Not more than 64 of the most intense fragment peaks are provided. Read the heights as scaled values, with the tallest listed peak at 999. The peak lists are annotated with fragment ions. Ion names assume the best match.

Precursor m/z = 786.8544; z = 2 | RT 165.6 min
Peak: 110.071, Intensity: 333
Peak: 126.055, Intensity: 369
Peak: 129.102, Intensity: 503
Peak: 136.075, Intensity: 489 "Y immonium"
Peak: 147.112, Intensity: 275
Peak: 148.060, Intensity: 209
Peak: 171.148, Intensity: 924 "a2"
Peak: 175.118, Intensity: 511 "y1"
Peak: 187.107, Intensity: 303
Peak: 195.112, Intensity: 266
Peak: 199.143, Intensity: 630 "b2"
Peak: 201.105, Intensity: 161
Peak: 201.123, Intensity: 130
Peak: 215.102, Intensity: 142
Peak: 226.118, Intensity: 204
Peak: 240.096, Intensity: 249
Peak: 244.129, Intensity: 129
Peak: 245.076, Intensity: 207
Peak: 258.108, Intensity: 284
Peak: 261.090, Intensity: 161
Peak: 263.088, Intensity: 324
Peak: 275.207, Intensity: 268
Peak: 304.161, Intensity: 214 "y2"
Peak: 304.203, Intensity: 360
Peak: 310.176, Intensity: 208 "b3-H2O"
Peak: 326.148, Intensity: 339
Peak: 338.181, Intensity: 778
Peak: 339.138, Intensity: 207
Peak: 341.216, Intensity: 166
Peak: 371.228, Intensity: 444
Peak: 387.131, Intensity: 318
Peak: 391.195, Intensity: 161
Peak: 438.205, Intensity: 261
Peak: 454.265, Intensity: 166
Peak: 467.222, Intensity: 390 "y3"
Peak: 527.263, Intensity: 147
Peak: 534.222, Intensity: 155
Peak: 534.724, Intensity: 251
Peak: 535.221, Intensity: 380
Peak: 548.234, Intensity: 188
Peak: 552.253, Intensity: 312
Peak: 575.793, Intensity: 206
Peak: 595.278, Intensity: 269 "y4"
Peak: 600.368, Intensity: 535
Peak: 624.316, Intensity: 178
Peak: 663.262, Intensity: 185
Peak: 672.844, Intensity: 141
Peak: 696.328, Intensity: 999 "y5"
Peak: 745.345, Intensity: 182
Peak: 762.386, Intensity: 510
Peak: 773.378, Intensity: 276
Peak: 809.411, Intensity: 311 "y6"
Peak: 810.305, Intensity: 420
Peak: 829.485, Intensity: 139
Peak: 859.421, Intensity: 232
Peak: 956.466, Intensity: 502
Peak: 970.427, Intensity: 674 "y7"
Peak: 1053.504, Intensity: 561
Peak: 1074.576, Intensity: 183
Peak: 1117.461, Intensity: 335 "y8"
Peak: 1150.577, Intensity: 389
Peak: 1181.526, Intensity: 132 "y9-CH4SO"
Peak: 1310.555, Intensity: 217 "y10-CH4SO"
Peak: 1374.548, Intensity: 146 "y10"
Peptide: VVEQM[Oxidation]C[Carboxymethyl]ITQYER
Reliability: 99%
Formula: C65H105N17O24S2 | Mass error: -1.1 ppm | Bond coverage: 9 of 11 | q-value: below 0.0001 | Precursor neutral mass: 1571.694 Da | Order taken from the database: E3-Q4

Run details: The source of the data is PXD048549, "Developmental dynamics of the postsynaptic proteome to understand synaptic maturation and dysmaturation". The study's record names Callithrix jacchus and Mus musculus. Sample conditions: health: normal; time: adult; extract: postsynaptic density fraction. The digesting enzyme was trypsin. MS/MS on Q Exactive HF-X, fragmentation by HCD.